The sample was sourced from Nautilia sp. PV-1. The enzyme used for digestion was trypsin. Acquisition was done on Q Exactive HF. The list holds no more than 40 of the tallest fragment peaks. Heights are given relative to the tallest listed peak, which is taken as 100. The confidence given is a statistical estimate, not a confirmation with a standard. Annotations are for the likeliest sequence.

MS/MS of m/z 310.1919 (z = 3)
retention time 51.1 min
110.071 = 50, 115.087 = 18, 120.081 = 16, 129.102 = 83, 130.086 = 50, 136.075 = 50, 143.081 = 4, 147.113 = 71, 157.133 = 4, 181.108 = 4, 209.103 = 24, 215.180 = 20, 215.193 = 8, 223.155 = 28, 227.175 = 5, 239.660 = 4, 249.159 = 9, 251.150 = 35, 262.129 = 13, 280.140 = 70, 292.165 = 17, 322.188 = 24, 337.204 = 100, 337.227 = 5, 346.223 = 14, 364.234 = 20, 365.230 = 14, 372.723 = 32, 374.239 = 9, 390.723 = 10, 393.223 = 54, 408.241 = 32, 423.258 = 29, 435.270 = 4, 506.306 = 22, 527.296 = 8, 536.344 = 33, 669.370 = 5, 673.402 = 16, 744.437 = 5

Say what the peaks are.
147.11 is y1 +K | 423.26 is y3 +IY | 536.34 is y4 +I | 673.40 is y5 +H | 337.20 is y5++ | 744.44 is y6 +A | 372.72 is y6++ | 408.24 is y7++ +A | 393.22 is b4 | 506.31 is b5 +I | 129.10 is y1-H2O | 130.09 is y1-NH3 | 292.17 is y2-H2O | 157.13 is a2 | 365.23 is a4 | 115.09 is int. AA-CO | 143.08 is int. AA | 181.11 is int. AH-CO | 209.10 is int. AH | 223.16 is int. HI-CO | 227.18 is int. II | 251.15 is int. HI | 280.14 is int. AAH | 322.19 is int. AHI | 364.23 is int. HII | 435.27 is int. AHII | 527.30 is int. HIIY | 110.07 is immonium H | 136.08 is immonium Y

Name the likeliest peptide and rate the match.
#1 IAAHIIYK	0.99

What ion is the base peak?
The ion observed at m/z 337.204 is y5++. It represents the last 5 residues (HIIYK), charge 2+.